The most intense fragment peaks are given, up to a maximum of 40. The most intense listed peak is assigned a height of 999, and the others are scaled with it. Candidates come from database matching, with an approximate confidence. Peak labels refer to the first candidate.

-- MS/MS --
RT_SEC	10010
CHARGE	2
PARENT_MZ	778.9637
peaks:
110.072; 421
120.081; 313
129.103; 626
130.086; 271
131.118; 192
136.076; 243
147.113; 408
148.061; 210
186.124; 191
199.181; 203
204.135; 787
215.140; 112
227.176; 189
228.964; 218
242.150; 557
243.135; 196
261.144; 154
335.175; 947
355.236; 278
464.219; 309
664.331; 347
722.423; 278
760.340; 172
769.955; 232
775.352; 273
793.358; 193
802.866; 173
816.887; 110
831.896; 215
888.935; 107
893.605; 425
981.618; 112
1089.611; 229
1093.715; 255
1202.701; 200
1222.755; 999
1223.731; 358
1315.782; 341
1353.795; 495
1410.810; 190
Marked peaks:
129.10 y1-H2O
130.09 y1-NH3
147.11 y1
186.12 y2-H2O
199.18 int(LL-CO)
204.14 y2
215.14 int(LE-CO)
227.18 int(LL)
242.15 b2
243.14 int(LE)
335.18 y3
355.24 b3
464.22 y4
664.33 y6
722.42 y13²⁺
769.96 prec-H2O²⁺
1089.61 y10
1093.72 b10
1202.70 y11
1222.76 b11
1315.78 y12
1353.80 b12
1410.81 b13
Proposed sequence: IQLLGRLVSLEMGK (prob. 0.99)
PTMs: none
Chemical formula: C69H125N19O19S
Calculated monoisotopic mass: 1555.9120 Da
Precursor mass error: +0.6 ppm
Backbone bonds with an ion: 9 of 13
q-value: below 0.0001
Source protein: Alpha-aminoadipic semialdehyde dehydrogenase (Aldh7a1, Q9DBF1)
Location: 125-138
Protein's organism: Mus musculus
Residues whose order the peaks leave open: G5-V8, S9-L10

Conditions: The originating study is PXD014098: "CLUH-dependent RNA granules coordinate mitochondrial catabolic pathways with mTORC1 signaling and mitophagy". The sample was prepared from Mus musculus. Sample conditions: material: primary hepatocytes; genotype: liver-specific Cluh knockout. Enzyme: trypsin. Spectra from Q Exactive, fragmentation method HCD.